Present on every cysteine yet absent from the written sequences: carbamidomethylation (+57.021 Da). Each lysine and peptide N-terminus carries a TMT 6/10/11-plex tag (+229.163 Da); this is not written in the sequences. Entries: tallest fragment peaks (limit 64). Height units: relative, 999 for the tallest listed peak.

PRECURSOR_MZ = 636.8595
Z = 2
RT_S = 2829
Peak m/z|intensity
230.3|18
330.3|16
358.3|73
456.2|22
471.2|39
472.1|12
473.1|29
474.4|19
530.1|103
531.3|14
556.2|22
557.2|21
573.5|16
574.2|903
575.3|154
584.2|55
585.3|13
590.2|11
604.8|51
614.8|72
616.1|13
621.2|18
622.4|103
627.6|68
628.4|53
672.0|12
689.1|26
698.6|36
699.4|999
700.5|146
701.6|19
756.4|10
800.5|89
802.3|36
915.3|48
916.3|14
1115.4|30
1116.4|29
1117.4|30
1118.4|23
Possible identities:
1) QLLDTPNSR [99%]
Error: +0.6 ppm
Matched intensity: 75%
Backbone bonds with an ion: 5 of 8
Precursor neutral mass: 1271.704 Da
Ion assignments:
| m/z | ion |
|---|---|
| 456.2 | y4-NH3 |
| 471.2 | b2 |
| 472.1 | b2 iso1 |
| 473.1 | y4 |
| 556.2 | y5-H2O |
| 574.2 | y5 |
| 575.3 | y5 iso1 |
| 584.2 | b3 |
| 585.3 | b3 iso1 |
| 689.1 | y6 |
| 699.4 | b4 |
| 700.5 | b4 iso1 |
| 800.5 | b5 |
| 802.3 | y7 |
| 915.3 | y8 |
| 916.3 | y8 iso1 |

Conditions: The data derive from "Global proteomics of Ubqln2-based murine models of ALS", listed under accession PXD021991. Species in the dataset: Homo sapiens and Mus musculus. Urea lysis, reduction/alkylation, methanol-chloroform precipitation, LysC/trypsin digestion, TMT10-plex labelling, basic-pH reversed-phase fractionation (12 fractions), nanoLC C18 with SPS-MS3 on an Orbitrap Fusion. Experimental condition: material: hippocampus; tmt channels: Ubqln2 knockout and wild type littermates mixed; method: TMT10-plex SPS-MS3, Orbitrap Fusion; fraction: 5. The protease here was trypsin. Fragmented using CID. The fragment scans are low resolution (about ±0.5 m/z).